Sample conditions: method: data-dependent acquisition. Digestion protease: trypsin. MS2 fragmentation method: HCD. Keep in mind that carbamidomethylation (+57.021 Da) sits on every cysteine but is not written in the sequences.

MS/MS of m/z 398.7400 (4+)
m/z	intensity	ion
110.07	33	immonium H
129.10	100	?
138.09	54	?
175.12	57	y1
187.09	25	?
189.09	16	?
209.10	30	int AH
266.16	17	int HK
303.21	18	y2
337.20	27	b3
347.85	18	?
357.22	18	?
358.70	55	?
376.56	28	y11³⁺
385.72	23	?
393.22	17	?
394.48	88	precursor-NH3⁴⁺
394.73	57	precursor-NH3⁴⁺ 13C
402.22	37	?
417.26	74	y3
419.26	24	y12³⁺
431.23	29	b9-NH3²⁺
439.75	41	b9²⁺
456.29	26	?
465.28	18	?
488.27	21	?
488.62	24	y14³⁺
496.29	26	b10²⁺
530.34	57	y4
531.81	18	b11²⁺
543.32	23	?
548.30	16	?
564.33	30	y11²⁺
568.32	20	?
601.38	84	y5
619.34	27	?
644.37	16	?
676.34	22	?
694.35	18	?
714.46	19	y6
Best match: KAHKPGSATIALNKR 0.99
Formula: C69H122N24O19; Monoisotopic mass: 1590.9318 Da; Precursor error: -0.6 ppm; Intensity explained: 58%; Bond coverage: 9 of 14; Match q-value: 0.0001; Measured neutral mass: 1590.931 Da